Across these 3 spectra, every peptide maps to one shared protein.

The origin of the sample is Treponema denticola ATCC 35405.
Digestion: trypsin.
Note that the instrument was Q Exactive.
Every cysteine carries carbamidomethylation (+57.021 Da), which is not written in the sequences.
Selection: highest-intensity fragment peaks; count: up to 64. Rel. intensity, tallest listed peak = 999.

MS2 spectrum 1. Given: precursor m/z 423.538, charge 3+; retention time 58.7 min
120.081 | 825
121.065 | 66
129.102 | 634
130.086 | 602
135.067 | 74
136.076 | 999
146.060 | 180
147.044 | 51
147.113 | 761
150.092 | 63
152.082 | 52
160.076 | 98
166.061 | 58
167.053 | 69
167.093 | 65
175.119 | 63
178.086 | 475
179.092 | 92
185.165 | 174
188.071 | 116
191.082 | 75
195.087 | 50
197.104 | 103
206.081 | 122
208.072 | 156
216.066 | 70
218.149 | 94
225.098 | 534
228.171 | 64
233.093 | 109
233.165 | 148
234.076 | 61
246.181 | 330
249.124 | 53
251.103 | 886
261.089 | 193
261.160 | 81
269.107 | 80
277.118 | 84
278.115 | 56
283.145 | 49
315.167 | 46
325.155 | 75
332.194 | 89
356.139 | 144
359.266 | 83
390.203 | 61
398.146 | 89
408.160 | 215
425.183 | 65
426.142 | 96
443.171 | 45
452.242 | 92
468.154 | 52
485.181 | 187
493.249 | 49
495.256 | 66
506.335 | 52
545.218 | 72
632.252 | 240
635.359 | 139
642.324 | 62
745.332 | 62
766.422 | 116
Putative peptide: DYSHMEFIVK 99%
Ions assigned: 120.08 = immonium F, 129.10 = y1-18, 130.09 = y1-17, 136.08 = immonium Y, 147.11 = y1, 197.10 = int(SH-28), 225.10 = int(SH), 228.17 = y2-18, 233.17 = int(FI-28), 246.18 = y2, 249.12 = int(EF-28), 251.10 = a2, 261.09 = b2-18, 261.16 = int(FI), 269.11 = int(HM), 277.12 = int(EF), 356.14 = int(SHM), 359.27 = y3, 390.20 = int(EFI), 408.16 = int(MEF), 452.24 = y7^2, 485.18 = b4-18, 506.34 = y4, 545.22 = int(HMEF), 766.42 = y6

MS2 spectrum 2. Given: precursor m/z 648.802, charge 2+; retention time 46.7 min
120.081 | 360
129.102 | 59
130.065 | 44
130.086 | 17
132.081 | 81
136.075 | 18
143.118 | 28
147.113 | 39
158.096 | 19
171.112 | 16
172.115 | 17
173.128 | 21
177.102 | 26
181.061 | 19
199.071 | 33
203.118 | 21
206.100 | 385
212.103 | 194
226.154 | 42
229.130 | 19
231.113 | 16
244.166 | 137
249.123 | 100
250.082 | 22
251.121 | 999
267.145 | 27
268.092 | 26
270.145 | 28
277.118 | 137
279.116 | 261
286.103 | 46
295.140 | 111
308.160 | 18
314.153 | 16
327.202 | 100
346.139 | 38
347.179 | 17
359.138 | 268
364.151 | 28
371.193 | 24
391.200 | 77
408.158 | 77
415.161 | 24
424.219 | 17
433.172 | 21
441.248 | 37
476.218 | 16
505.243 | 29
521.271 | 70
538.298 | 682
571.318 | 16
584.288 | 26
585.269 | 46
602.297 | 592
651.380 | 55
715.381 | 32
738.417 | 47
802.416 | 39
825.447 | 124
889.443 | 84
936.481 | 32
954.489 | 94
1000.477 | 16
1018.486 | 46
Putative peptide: MFESSIPNM[+15.9949]PK 99%
Ions assigned: 120.08 = immonium F, 129.10 = y1-18, 130.09 = y1-17, 147.11 = y1, 212.10 = int(PN), 226.15 = y2-18, 244.17 = y2, 249.12 = int(FE-28), 251.12 = a2, 277.12 = int(FE), 279.12 = b2, 327.20 = y3-64, 346.14 = int(FES-18), 359.14 = int(PNM[+15.9949]), 364.15 = int(FES), 391.20 = y3, 408.16 = b3, 441.25 = y4-64, 505.24 = y4, 538.30 = y5-64, 585.27 = y5-17, 602.30 = y5, 651.38 = y6-64, 715.38 = y6, 738.42 = y7-64, 802.42 = y7, 825.45 = y8-64, 889.44 = y8, 954.49 = y9-64, 1000.48 = y9-18, 1018.49 = y9

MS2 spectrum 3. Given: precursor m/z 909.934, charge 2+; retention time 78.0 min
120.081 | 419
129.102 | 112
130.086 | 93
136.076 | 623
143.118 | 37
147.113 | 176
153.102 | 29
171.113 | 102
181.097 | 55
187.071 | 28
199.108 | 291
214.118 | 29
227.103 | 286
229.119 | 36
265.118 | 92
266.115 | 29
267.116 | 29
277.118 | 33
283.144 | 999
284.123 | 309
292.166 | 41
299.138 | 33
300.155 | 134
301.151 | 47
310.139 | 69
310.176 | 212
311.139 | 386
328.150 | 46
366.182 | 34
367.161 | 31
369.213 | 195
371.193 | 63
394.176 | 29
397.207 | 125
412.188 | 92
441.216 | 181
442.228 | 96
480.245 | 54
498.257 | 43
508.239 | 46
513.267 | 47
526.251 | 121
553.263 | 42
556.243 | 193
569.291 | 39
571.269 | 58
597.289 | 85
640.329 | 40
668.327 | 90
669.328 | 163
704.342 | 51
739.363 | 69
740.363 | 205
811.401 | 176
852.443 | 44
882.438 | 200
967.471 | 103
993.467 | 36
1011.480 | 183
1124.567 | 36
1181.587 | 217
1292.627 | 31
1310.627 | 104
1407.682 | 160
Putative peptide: FYTPEGLEAAALDMYK 99%
Ions assigned: 120.08 = immonium F, 129.10 = y1-18, 130.09 = y1-17, 136.08 = immonium Y, 143.12 = int(GL-28), 147.11 = y1, 171.11 = int(GL), 181.10 = int(TP-18), 187.07 = int(EG), 199.11 = int(TP), 214.12 = int(AAA), 227.10 = int(PE), 229.12 = int(LD), 265.12 = int(YT), 266.12 = int(PEG-18), 283.14 = a2, 284.12 = int(PEG), 292.17 = y2-18, 300.16 = int(EGL), 310.14 = int(TPE-18), 310.18 = y2, 311.14 = b2, 328.15 = int(TPE), 371.19 = int(GLEA), 394.18 = b3-18, 397.21 = int(PEGL), 412.19 = b3, 441.22 = y3, 526.25 = int(PEGLE), 556.24 = y4, 597.29 = int(PEGLEA), 669.33 = y5, 704.34 = y13^2, 740.36 = y6, 811.40 = y7, 882.44 = y8, 993.47 = y9-18, 1011.48 = y9, 1124.57 = y10, 1181.59 = y11, 1292.63 = y12-18, 1310.63 = y12, 1407.68 = y13

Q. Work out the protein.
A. Outer membrane hemin-binding protein A (TDE_2056, Q73L10).

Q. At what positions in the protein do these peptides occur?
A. FYTPEGLEAAALDMYK (73-88), MFESSIPNMPK (204-214), DYSHMEFIVK (283-292).

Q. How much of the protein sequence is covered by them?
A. 37 of 403 residues (9%).